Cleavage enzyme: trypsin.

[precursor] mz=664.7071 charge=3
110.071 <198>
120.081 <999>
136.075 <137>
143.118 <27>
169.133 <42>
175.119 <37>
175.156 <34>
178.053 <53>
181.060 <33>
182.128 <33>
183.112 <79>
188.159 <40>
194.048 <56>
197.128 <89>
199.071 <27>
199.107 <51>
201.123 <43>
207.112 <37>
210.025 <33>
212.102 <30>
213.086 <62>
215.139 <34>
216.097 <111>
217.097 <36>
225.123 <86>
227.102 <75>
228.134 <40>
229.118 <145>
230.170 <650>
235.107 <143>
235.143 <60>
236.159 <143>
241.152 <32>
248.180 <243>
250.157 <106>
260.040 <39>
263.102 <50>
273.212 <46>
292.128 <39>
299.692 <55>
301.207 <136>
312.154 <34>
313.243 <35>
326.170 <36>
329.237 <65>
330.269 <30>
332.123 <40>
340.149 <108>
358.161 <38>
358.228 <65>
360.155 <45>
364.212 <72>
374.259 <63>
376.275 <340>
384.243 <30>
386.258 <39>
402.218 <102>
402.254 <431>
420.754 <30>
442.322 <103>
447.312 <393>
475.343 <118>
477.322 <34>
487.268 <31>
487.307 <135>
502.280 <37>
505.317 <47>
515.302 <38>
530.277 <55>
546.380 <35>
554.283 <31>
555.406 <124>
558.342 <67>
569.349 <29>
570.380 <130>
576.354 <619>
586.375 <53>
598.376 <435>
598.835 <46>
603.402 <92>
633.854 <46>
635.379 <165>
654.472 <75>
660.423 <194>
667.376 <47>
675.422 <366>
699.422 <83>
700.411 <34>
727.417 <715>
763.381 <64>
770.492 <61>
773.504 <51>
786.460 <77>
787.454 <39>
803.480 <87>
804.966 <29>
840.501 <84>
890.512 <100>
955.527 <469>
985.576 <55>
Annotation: y2+ at 447.312, y3+ at 576.354, y4+ at 675.422, y5+ at 803.480, y6+ at 890.512, b1+ at 301.207, b2+ at 402.254, b4+ at 598.376, b5+ at 727.417, b6+ at 840.501, b7+ at 955.527, y3-H2O+ at 558.342, y5-NH3+ at 786.460, b2-H2O+ at 384.243, a1+ at 273.212, a2+ at 374.259, a4+ at 570.380, a5+ at 699.422, int. PV-CO at 169.133, int. PV at 197.128, int. TP at 199.107, int. VE-CO at 201.123, int. FS-CO at 207.112, int. SQ at 216.097, int. FS-H2O at 217.097, int. QV at 228.134, int. VE at 229.118, int. FS at 235.107, int. DF at 263.102, int. PVE at 326.170, int. ELD-H2O at 340.149, int. ELD at 358.161, int. EK(tmt) at 487.307, int. PVELD at 554.283, int. VEK(tmt) at 586.375, immonium F at 120.081, whole tag at 230.170
Best match: (tmt)-ATPVELDFSQVEK(tmt)A
P(correct): 99%
Alternatives: none found
Modified residues: a TMT 6/10/11-plex tag on the N-terminus and a TMT 6/10/11-plex tag on K13; Molecular formula: C84[13C]8H148N18[15N]2O28; Intensity explained: 62%; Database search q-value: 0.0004; Neutral mass: 1991.099 Da; Order not shown by the fragments: P3-V4, K13-A14